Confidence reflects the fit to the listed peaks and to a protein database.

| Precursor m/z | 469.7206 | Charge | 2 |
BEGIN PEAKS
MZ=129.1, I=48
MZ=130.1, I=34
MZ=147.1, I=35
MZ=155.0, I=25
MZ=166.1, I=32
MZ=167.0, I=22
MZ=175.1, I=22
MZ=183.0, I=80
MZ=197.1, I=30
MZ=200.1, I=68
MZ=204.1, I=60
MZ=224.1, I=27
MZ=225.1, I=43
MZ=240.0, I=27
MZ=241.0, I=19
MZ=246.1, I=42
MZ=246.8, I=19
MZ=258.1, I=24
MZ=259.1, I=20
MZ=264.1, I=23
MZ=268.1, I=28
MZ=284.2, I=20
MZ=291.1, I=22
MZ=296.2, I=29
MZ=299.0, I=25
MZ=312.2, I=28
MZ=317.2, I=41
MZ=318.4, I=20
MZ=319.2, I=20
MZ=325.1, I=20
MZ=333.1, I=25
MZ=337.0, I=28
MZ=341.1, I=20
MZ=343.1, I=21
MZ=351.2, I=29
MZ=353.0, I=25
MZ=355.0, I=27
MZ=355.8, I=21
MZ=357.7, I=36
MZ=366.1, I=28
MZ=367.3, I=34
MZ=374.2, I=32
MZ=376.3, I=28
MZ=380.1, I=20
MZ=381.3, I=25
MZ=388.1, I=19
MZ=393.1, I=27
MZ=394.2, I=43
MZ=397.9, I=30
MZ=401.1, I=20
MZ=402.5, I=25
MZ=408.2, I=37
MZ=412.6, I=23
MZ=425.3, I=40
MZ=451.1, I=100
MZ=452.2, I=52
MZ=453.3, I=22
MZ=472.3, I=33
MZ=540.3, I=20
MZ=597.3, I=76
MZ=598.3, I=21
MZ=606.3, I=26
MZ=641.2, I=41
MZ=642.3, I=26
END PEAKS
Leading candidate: AQTS(ph)PGLGK
Match confidence: probable
Alternatives: AQT(ph)SPGLGK (outside chance)
Positional isomers that this scan does not fully resolve.
Elemental formula: C36H64N11O16P; Monoisotopic mass: 937.4270 Da; Share of listed intensity explained: 16%; Cleavages seen: 5 of 8; Taxon: Mus musculus
Fragment ions for the first candidate: [(147.1, "y1"), (204.1, "y2"), (317.2, "y3"), (374.2, "y4"), (200.1, "b2"), (129.1, "y1-H2O"), (540.3, "y6-H3PO4"), (284.2, "b3-NH3")]

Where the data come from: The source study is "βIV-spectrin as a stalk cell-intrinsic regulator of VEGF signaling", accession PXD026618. Species: Mus musculus. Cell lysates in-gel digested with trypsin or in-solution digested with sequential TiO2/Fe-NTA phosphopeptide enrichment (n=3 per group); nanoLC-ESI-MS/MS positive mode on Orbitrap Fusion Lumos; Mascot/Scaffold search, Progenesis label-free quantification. Sample details: material: endothelial cells; extract: phosphopeptide enrichment, Fe-NTA. Note that the instrument was Orbitrap Fusion Lumos. Fragment m/z values are accurate only to about 0.5.